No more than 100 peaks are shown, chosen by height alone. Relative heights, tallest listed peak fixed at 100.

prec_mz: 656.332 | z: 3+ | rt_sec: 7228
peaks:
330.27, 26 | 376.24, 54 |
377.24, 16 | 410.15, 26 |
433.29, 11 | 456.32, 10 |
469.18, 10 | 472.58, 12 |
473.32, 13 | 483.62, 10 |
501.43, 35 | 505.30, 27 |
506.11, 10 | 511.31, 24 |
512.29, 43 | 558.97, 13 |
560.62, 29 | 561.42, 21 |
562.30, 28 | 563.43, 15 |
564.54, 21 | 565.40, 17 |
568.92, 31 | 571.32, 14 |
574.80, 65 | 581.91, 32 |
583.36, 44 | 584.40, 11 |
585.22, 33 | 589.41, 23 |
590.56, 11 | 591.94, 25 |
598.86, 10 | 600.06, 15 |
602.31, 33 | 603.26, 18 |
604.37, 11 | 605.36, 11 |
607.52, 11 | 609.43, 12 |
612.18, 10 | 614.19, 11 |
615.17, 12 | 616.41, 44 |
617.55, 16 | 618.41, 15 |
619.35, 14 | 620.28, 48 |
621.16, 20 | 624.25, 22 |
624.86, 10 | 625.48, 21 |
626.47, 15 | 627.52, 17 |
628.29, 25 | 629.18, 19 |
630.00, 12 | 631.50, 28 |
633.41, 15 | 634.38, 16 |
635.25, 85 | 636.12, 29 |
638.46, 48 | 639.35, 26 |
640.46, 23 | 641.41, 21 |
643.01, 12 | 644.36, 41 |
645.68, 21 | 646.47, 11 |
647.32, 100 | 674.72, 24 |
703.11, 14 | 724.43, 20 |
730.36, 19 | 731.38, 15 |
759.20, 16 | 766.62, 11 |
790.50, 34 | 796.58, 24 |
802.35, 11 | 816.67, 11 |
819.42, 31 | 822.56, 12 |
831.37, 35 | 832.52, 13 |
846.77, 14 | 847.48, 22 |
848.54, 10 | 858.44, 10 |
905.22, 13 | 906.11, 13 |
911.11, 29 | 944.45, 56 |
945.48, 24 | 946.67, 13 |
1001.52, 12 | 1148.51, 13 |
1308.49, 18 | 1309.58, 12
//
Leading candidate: (tmt)-GMDQGLLGM(ox)C(cam)PGEK(tmt) [99%]
Calculated monoisotopic mass: 1965.9728 Da; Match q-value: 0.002; Protein: Peptidyl-prolyl cis-trans isomerase FKBP10 (Fkbp10, Q61576); Observed mass: 1965.974 Da; Order taken from the database: G1-L6
What each peak is:
ion	m/z
y1	376.24
y1 iso1	377.24
b8^2+	501.43
y2	505.30
y2 iso1	506.11
y7^2+	512.29
y3	562.30
y8^2+	568.92
b9^2+	574.80
b13^2+	796.58
y5-17	802.35
y5	819.42
b6	831.37
b6 iso1	832.52
b7	944.45
b7 iso1	945.48
b8	1001.52
b9	1148.51
b10	1308.49
b10 iso1	1309.58

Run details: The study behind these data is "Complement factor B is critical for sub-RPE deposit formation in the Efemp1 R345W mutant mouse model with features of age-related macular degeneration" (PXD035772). The material is from Mus musculus. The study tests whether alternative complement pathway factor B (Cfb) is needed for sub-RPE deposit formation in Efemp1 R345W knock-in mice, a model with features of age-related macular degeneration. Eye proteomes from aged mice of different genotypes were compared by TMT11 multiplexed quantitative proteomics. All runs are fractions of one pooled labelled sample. Protease used: trypsin. Data were collected with CID fragmentation on Orbitrap Fusion Lumos. The fragment scans are low resolution (about ±0.5 m/z).